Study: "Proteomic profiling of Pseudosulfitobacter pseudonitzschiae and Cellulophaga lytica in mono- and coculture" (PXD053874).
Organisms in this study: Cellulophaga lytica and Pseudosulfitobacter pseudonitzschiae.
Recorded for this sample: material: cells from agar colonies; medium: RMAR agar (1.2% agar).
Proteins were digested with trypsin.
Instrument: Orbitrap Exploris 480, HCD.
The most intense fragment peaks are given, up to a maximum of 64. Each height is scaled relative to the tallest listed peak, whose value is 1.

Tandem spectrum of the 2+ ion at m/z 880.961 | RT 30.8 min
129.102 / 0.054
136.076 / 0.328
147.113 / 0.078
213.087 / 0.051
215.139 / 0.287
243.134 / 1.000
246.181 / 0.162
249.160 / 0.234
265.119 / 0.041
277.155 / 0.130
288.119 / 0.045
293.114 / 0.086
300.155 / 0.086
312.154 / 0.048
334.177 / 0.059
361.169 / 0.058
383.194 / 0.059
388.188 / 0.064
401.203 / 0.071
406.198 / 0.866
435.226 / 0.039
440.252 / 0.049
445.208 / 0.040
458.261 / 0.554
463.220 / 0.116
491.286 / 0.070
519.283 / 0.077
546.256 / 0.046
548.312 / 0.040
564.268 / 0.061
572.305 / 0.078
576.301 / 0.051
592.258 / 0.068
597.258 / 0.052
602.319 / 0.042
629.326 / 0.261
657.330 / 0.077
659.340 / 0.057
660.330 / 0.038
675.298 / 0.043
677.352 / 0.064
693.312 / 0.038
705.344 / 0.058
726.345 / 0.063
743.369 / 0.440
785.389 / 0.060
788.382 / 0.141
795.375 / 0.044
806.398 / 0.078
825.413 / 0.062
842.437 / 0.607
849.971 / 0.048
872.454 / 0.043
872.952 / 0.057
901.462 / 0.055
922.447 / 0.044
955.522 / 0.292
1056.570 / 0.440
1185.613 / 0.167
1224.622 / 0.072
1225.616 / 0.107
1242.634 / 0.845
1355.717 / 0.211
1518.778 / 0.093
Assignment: IEYLGETIVNGNPDVK (prob. 0.99)
Mods: none; Calculated monoisotopic mass: 1759.8992 Da; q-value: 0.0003; Protein: Pyruvate carboxylase (Celly_0558, F0RAK0); Residues: 470-485; Organism: Cellulophaga lytica; Specificity: one end was not made by the enzyme; Residues whose order the peaks leave open: I1-E2, P13-D14
Ion assignments:
| m/z | ion |
|---|---|
| 129.102 | y(1)-H2O |
| 136.076 | imm(Y) |
| 147.113 | y(1) |
| 213.087 | internal PD |
| 215.139 | a(2) |
| 243.134 | b(2) |
| 246.181 | y(2) |
| 249.160 | internal YL-CO |
| 265.119 | internal EY-CO |
| 277.155 | internal YL |
| 288.119 | internal GET |
| 293.114 | internal EY |
| 300.155 | internal LGE |
| 312.154 | internal PDV |
| 334.177 | internal YLG |
| 388.188 | b(3)-H2O |
| 401.203 | internal LGET |
| 406.198 | b(3) |
| 440.252 | y(4)-H2O |
| 458.261 | y(4) |
| 463.220 | internal EYLG |
| 491.286 | a(4) |
| 519.283 | b(4) |
| 548.312 | a(5) |
| 572.305 | y(5) |
| 576.301 | b(5) |
| 629.326 | y(6) |
| 677.352 | a(6) |
| 705.344 | b(6) |
| 726.345 | y(7)-NH3 |
| 743.369 | y(7) |
| 788.382 | b(7)-H2O |
| 806.398 | b(7) |
| 825.413 | y(8)-NH3 |
| 842.437 | y(8) |
| 901.462 | b(8)-H2O |
| 955.522 | y(9) |
| 1056.570 | y(10) |
| 1185.613 | y(11) |
| 1224.622 | y(12)-H2O |
| 1225.616 | y(12)-NH3 |
| 1242.634 | y(12) |
| 1355.717 | y(13) |
| 1518.778 | y(14) |